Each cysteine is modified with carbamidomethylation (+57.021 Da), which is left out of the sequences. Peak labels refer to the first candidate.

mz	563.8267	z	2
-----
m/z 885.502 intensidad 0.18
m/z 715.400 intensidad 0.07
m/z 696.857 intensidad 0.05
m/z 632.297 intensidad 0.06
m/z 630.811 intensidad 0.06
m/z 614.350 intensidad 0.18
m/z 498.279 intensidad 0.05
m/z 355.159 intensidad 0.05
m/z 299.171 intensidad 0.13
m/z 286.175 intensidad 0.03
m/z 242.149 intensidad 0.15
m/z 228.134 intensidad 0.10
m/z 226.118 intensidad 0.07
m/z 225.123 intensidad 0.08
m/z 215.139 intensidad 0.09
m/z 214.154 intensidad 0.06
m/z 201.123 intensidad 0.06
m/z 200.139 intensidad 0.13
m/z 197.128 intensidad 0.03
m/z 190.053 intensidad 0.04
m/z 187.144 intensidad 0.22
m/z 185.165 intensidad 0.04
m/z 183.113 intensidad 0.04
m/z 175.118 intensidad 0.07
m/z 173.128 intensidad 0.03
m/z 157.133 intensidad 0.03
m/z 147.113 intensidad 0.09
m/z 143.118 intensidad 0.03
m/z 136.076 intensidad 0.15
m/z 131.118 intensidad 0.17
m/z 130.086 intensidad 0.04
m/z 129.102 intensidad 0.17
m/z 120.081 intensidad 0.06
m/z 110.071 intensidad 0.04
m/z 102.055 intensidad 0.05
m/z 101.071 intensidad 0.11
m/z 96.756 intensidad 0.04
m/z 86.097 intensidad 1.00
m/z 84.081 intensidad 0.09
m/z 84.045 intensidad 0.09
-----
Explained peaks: y1 = 147.113, y5 = 614.350, y6 = 715.400, y8 = 885.502, b2 = 242.149, b3 = 299.171, y1-H2O = 129.102, y1-NH3 = 130.086, y9-H2O^2 = 498.279, b2-NH3 = 225.123, a2 = 214.154, int. LT-CO = 187.144, int. LT-H2O = 197.128, int. LT = 215.139, int. PEQ = 355.159, imm(E-H2O) = 84.045, imm(K-NH3) = 84.081, imm(L/I) = 86.097, imm(Q) = 101.071, imm(E) = 102.055
Peptide call: IQGLTPEQIK
Conf.: 99%
Molecular formula: C50H87N13O16
Calculated monoisotopic mass: 1125.6394 Da
Bonds covered: 5 of 9
From protein: Katanin p60 ATPase-containing subunit A1 (KATNA1, B3RWI5)
Residues: 442-451

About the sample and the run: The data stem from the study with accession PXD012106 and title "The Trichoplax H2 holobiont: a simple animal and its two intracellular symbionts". The sample derives from Trichoplax sp. H2. The sample: material: whole animals. Digested with trypsin. Mass spectrometer: Q Exactive. Fragmentation method: HCD.